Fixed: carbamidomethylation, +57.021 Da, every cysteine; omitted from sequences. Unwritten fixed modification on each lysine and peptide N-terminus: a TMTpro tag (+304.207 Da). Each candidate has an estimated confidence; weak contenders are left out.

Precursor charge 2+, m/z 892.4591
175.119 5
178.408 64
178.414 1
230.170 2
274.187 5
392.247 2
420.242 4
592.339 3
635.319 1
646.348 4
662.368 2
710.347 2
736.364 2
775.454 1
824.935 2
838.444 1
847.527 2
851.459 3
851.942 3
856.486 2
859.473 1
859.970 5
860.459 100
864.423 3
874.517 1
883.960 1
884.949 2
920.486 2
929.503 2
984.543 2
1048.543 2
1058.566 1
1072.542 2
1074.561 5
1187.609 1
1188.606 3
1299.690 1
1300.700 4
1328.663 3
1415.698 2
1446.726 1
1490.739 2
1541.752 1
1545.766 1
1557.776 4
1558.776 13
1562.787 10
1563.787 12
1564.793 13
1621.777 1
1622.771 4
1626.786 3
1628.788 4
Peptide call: SGM[+15.9949]NPIQTMTEVR
Probability: 80%
Peak assignments: p-CH4SO++ (860.46), y9 (1074.56), y1 (175.12), y2 (274.19), b4-CH4SO (646.35), y12-CH4SO (1328.66), y10 (1188.61), y7 (864.42), y6 (736.36), b6-CH4SO (856.49), b4 (710.35), b1 (392.25), b7-CH4SO (984.54), b7 (1048.54), b6 (920.49), b11-CH4SO (1446.73), y5 (635.32)

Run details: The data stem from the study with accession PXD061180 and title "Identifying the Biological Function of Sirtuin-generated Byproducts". Sample origin: Homo sapiens. Recorded for this sample: strain: HCT116; material: cell lysate; extract: soluble fraction after 48-58 °C heat gradient; multiplexed treatments: water control, O-acetyl-ADP-ribose, ADP-ribose, nicotinamide, NAD, AMP (1 mM each). Protease: trypsin. Setup: Orbitrap Fusion Lumos, HCD.